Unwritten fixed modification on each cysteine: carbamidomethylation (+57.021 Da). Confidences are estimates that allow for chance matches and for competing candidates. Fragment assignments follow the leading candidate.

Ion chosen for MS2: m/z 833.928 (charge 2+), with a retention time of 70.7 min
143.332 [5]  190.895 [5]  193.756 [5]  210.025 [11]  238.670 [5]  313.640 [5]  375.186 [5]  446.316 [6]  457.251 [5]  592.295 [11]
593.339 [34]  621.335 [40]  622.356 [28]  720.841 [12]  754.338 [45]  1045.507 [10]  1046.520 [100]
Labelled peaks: 622.356: y5, 1046.520: y9, 592.295: y10++ +H, 720.841: y13++ +AEG, 621.335: b6, 1045.507: b10, 593.339: a6
Rank 1: LLAEGHPDPDAELQR[Label:13C(6)]
Reliability: 0.85
Other candidates: none
Chemical formula: C65[13C]6H113N21O25; Calculated monoisotopic mass: 1665.8418 Da; Matched intensity: 71%; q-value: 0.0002; Protein's organism: Homo sapiens; Measured neutral mass: 1665.841 Da; Order not fixed by the main ion series: A3-G5, P7-D10, A11-R15

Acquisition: The sample was prepared from Homo sapiens. Triplex SILAC HEK293T, PP7-tagged RNA baits captured with PCP-3xFLAG on M2 FLAG beads; on-bead DTT reduction and trypsin digestion; 50 cm PepMap C18 nano-LC, 180 min gradient; Orbitrap Fusion. The sample was digested using trypsin. These are HCD spectra acquired on Orbitrap Fusion.